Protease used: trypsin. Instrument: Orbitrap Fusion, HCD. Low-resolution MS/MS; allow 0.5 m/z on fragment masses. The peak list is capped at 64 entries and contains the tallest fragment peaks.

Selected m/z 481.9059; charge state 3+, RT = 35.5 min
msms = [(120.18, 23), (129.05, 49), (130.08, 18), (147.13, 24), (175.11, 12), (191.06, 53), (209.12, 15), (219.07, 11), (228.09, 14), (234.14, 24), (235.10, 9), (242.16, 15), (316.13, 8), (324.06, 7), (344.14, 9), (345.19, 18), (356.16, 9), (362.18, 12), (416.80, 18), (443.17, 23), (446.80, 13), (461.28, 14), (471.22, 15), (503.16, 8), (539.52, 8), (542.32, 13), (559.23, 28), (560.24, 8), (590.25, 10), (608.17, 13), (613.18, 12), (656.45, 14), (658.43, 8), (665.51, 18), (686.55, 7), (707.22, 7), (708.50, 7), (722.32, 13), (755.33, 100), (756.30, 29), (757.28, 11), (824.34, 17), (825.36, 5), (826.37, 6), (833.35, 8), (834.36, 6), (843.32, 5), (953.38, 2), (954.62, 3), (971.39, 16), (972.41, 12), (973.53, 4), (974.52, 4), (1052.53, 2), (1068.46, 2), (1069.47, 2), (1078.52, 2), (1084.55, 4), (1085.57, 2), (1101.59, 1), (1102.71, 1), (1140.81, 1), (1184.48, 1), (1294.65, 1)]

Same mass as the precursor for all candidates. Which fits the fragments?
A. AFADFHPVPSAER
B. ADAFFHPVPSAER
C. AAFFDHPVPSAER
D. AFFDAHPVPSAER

Answer D: AFFDAHPVPSAER. Matched b and y fragment ions: 12 for A, 10 for B, 10 for C and 14 for D.

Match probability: 0.99
Peak annotations: {"175.11": "y1", "559.23": "y5", "658.43": "y6", "755.33": "y7", "446.80": "y8^2", "1078.52": "y10", "613.18": "y11^2", "219.07": "b2", "345.19": "b6^2", "443.17": "b8^2", "542.32": "y5-NH3", "191.06": "a2", "120.18": "F immonium", "560.24": "y5 iso1", "756.30": "y7 iso1"}